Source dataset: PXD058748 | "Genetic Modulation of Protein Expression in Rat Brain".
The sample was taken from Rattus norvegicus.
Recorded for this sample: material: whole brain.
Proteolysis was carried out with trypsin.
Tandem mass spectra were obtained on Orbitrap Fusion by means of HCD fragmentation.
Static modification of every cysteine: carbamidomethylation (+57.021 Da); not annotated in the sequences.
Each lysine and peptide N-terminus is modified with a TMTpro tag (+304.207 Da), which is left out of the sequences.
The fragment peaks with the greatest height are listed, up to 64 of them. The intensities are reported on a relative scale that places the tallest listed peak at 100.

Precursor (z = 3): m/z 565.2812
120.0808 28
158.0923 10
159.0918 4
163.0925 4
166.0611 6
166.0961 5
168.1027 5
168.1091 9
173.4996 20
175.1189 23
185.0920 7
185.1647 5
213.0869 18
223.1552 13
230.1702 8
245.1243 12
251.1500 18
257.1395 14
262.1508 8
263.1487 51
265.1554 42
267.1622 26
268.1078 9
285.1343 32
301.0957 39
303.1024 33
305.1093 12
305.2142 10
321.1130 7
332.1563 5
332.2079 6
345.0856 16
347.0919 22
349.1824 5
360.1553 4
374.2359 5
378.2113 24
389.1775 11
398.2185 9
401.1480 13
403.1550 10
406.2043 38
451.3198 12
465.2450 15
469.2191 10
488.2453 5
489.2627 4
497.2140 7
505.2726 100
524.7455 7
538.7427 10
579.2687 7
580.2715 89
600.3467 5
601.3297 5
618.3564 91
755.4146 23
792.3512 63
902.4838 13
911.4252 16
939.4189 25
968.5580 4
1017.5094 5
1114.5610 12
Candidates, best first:
1. CDPDFHLVGSSR, high
PTMs: only the fixed ones
Mass error: +0.2 ppm
Explained intensity: 66%
Neutral mass: 1692.822 Da
Fragment assignments: F immonium = 120.0808 | y1-17 = 158.0923 | y1 = 175.1189 | int(DP-28) = 185.0920 | int(DP) = 213.0869 | int(HL-28) = 223.1552 | y2-17 = 245.1243 | int(HL) = 251.1500 | int(FH-28) = 257.1395 | y2 = 262.1508 | int(FH) = 285.1343 | tag ion = 305.2142 | y3-17 = 332.1563 | y3 = 349.1824 | int(PDF) = 360.1553 | y7^2+ = 378.2113 | y4-17 = 389.1775 | int(FHL) = 398.2185 | y4 = 406.2043 | b1 = 465.2450 | y5-17 = 488.2453 | int(PDFH) = 497.2140 | y5 = 505.2726 | b6^2+ = 538.7427 | b2 = 580.2715 | y6-18 = 600.3467 | y6-17 = 601.3297 | y6 = 618.3564 | y7 = 755.4146 | b4 = 792.3512 | y8 = 902.4838 | a5 = 911.4252 | b5 = 939.4189 | y9 = 1017.5094 | y10 = 1114.5610